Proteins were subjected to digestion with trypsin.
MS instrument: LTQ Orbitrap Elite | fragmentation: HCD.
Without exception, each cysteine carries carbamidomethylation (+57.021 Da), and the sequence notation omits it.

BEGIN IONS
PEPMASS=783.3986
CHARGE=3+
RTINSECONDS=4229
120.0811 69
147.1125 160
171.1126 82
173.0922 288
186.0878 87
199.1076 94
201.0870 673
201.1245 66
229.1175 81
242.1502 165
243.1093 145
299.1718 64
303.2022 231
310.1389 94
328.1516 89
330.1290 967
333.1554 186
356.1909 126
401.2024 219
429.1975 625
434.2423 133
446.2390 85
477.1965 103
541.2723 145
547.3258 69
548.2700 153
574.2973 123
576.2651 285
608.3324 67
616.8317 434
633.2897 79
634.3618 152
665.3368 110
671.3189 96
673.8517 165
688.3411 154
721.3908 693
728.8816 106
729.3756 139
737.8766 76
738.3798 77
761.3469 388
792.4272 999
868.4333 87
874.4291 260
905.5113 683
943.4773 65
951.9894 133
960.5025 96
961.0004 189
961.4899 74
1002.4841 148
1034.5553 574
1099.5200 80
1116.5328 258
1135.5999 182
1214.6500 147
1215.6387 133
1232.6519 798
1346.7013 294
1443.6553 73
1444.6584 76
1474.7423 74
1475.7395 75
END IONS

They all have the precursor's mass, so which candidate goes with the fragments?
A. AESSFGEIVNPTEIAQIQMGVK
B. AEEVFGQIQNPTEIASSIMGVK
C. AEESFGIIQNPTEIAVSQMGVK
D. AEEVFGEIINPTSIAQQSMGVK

B.

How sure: almost certain, 99%
Fragment assignments:
ion	m/z
imm(F)	120.0811
y(1)	147.1125
int. PT-CO	171.1126
a(2)	173.0922
int. GQ	186.0878
int. PT	199.1076
b(2)	201.0870
int. SI	201.1245
int. EV	229.1175
int. QI	242.1502
int. QN	243.1093
int. GQI	299.1718
y(3)	303.2022
int. PTE-H2O	310.1389
int. PTE	328.1516
b(3)	330.1290
int. FGQ	333.1554
int. IQN	356.1909
a(4)	401.2024
b(4)	429.1975
y(4)	434.2423
int. FGQI	446.2390
y(5)	547.3258
a(5)	548.2700
b(5)	576.2651
y(12)++	616.8317
b(6)	633.2897
y(6)	634.3618
y(13)-NH3++	665.3368
y(13)++	673.8517
y(7)	721.3908
y(14)-H2O++	728.8816
y(14)-NH3++	729.3756
y(14)++	737.8766
y(14)++ M+1	738.3798
b(7)	761.3469
y(8)	792.4272
b(8)	874.4291
y(9)	905.5113
y(18)-NH3++	951.9894
y(18)++	960.5025
y(18)++ M+1	961.0004
b(9)	1002.4841
y(10)	1034.5553
b(10)	1116.5328
y(11)	1135.5999
y(12)-H2O	1214.6500
y(12)-NH3	1215.6387
y(12)	1232.6519
y(13)	1346.7013
y(14)	1474.7423
y(14) M+1	1475.7395